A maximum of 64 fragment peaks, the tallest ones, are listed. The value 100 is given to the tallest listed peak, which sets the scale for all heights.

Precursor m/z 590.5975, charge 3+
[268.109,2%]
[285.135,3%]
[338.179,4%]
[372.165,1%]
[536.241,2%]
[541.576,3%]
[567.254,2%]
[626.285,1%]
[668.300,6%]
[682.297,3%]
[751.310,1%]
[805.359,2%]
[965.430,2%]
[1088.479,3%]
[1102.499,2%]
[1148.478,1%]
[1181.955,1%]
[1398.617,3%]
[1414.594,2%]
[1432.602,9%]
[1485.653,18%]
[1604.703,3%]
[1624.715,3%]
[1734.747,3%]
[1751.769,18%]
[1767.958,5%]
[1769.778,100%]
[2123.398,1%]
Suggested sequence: FHSFYPWHTGGDYR - confident, 99%
Share of listed intensity explained: 82% | Bonds covered: 9 of 13 | Source protein: Inositol oxygenase (Miox, Q9QXN5) | Protein positions: 219-232 | Taxon: Mus musculus | Residues whose order the peaks leave open: P6-W7, G10-D12, Y13-R14
Ion assignments: p at 1769.778; y_12 at 1485.653; b_12 at 1432.602; y_6 at 668.300; y_2 at 338.179; b_2 at 285.135; y_13-H2O at 1604.703; b_5 at 682.297; y_13+++ at 541.576; y_9 at 1088.479; y_11 at 1398.617; y_7 at 805.359; b_8 at 1102.499; b_12-H2O at 1414.594; y_5 at 567.254; y_9-NH3++ at 536.241; b_7 at 965.430; b_3 at 372.165; y_10++ at 626.285

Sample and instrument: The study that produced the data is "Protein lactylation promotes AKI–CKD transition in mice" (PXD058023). Sample source (organism): Mus musculus. Protease for the digest: trypsin. Mass spectrometer used: timsTOF Pro. Fragment m/z values are singly charged equivalents where a charge could be assigned, and as recorded otherwise.